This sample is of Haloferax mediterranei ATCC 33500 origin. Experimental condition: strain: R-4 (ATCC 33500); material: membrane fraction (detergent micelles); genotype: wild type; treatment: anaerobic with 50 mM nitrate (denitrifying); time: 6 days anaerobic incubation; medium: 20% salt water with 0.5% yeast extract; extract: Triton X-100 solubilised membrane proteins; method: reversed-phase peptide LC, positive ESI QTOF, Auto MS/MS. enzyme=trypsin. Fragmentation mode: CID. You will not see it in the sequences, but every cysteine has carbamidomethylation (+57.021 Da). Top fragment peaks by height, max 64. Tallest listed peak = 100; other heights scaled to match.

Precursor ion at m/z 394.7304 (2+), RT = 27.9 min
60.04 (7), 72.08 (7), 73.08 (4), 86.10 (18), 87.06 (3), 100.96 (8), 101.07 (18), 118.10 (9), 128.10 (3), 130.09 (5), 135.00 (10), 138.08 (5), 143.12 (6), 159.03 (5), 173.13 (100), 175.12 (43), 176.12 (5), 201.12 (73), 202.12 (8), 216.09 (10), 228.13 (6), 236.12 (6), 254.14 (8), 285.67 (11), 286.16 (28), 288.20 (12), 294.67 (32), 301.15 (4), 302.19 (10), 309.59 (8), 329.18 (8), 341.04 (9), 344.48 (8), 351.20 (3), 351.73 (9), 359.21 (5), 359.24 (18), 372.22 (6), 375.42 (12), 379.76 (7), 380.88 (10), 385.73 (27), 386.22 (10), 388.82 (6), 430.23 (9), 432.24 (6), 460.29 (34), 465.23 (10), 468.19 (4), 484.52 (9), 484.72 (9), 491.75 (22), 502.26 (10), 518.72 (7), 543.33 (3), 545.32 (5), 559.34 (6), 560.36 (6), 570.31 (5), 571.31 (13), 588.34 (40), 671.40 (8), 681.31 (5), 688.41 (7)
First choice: SLQTALR
Posterior probability: 0.80
Observed mass: 787.446 Da
Ion assignments: a_1 (60.04), immonium L/I (86.10), immonium Q (101.07), a_2 (173.13), y_1 (175.12), b_2 (201.12), y_5-H2O++ (285.67), y_5-NH3++ (286.16), y_5++ (294.67), internal-QTA (301.15), b_3 (329.18), y_3 (359.24), parent-H2O++ (385.73), parent-NH3++ (386.22), b_4 (430.23), y_4 (460.29), y_5-NH3 (571.31), y_5 (588.34)